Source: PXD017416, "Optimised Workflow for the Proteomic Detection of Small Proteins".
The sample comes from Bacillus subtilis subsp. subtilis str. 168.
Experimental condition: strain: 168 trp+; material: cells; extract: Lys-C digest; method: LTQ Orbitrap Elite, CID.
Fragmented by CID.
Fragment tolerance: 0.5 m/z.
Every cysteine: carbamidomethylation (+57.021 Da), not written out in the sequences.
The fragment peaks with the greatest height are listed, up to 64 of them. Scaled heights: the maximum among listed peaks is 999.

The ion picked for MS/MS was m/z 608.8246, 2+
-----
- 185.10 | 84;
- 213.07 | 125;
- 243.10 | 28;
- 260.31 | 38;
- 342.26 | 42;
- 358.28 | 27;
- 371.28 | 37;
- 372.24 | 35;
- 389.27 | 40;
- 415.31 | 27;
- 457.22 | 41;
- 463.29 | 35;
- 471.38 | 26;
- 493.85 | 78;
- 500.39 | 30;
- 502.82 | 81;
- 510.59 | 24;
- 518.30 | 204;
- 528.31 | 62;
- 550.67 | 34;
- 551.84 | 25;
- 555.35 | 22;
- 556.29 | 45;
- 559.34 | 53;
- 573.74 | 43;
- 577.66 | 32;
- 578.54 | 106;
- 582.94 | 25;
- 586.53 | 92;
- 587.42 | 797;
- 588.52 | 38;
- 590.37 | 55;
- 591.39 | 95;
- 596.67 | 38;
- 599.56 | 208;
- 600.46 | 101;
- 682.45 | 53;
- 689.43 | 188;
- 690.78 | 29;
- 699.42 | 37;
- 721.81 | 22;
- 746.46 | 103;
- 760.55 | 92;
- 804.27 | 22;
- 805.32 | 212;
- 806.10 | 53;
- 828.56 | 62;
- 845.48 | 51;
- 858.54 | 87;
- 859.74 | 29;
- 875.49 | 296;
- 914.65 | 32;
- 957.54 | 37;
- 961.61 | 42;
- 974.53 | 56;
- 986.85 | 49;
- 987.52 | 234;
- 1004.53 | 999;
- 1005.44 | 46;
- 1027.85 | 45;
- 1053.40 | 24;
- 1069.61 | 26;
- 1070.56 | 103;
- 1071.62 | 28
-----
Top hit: VIEDAK(+43.01)EEIK
Conf.: 90%
PTMs: carbamylation on K6 | Molecular formula: C52H89N13O20 | Theoretical neutral mass: 1215.6347 Da | Mass error: -0.0 ppm | Matched intensity: 52% | Backbone bonds with an ion: 9 of 9 | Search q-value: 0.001 | Source protein: Pyruvate dehydrogenase E1 component subunit alpha (pdhA, P21881)
Annotated peaks:
a2+	185.10
b2+	213.07
y2+	260.31
b3+	342.26
y3-H2O+	371.28
y3+	389.27
b4+	457.22
y8++	502.82
y4+	518.30
b5+	528.31
y9++	559.34
b6-NH3+	682.45
y5+	689.43
b6+	699.42
y6+	760.55
b7+	828.56
y7-NH3+	858.54
y7+	875.49
b8+	957.54
y8-NH3+	987.52
y8+	1004.53
y8+ M+1	1005.44
b9+	1070.56
b9+ M+1	1071.62